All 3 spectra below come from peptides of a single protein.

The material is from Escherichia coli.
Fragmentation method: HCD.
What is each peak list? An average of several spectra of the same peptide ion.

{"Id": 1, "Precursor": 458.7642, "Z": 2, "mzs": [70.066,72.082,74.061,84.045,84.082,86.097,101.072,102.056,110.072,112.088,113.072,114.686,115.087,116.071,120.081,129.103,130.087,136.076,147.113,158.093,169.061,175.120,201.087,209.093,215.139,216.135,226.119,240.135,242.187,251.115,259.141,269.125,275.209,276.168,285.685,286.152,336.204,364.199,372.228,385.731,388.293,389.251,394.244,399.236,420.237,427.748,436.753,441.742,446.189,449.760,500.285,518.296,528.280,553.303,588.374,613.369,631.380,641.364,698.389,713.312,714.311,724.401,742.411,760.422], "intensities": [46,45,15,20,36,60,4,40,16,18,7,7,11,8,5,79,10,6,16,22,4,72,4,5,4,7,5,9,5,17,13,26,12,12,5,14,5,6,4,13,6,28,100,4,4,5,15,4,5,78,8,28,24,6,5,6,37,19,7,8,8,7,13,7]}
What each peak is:
m/z 175.120: y1
m/z 276.168: y2
m/z 389.251: y3
m/z 518.296: y4
m/z 631.380: y5
m/z 394.244: y6^2
m/z 286.152: b2
m/z 399.236: b3
m/z 528.280: b4
m/z 641.364: b5
m/z 742.411: b6
m/z 158.093: y1-NH3
m/z 259.141: y2-NH3
m/z 372.228: y3-NH3
m/z 500.285: y4-H2O
m/z 613.369: y5-H2O
m/z 385.731: y6-NH3^2
m/z 269.125: b2-NH3
m/z 724.401: b6-H2O
m/z 102.056: a1
m/z 449.760: p-H2O^2
m/z 215.139: int. LT
m/z 74.061: imm. T
m/z 84.045: imm. E-H2O
m/z 86.097: imm. L/I
m/z 112.088: imm. R-NH3
Possible peptides: {"ERIELTR": "99%"}

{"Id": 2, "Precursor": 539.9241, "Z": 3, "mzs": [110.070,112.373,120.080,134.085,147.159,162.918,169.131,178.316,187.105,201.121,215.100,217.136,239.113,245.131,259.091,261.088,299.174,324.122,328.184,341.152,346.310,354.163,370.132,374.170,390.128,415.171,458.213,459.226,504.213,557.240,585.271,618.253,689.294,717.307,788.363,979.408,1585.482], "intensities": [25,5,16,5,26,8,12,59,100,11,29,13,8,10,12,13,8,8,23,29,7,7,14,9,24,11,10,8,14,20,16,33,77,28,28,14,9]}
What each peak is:
m/z 341.152: y3
m/z 504.213: y4
m/z 618.253: y5
m/z 689.294: y6
m/z 788.363: y7
m/z 215.100: b2
m/z 328.184: b3
m/z 459.226: b4
m/z 717.307: b6
m/z 324.122: y3-NH3
m/z 187.105: a2
m/z 217.136: int. LM-CO
m/z 245.131: int. LM
m/z 259.091: int. EE
m/z 261.088: int. ME
m/z 374.170: int. LME
m/z 390.128: int. MEE
m/z 415.171: int. NYH
m/z 110.070: imm. H
Possible peptides: {"DVLMEEIVANYHAN": "99%"}

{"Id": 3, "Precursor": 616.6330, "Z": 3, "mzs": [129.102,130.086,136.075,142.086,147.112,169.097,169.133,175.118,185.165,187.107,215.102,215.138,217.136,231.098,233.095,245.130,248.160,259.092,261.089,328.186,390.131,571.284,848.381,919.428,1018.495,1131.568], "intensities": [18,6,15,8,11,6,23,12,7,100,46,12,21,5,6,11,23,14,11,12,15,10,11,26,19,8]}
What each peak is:
m/z 147.112: y1
m/z 248.160: y2
m/z 571.284: y5
m/z 848.381: y7
m/z 919.428: y8
m/z 1018.495: y9
m/z 1131.568: y10
m/z 215.102: b2
m/z 328.186: b3
m/z 129.102: y1-H2O
m/z 130.086: y1-NH3
m/z 187.107: a2
m/z 217.136: int. LM-CO
m/z 231.098: int. EE-CO
m/z 233.095: int. ME-CO
m/z 245.130: int. LM
m/z 259.092: int. EE
m/z 261.089: int. ME
m/z 390.131: int. MEE
m/z 136.075: imm. Y
Possible peptides: {"DVLMEEIVANYHAN[Deamidated]TK": "95%"}

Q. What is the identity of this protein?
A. Phosphate acetyltransferase (pta, P0A9M8).

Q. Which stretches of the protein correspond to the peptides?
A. DVLMEEIVANYHAN (85-98), DVLMEEIVANYHANTK (85-100), ERIELTR (150-156).

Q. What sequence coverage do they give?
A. Covered residues: 23/714 (3%).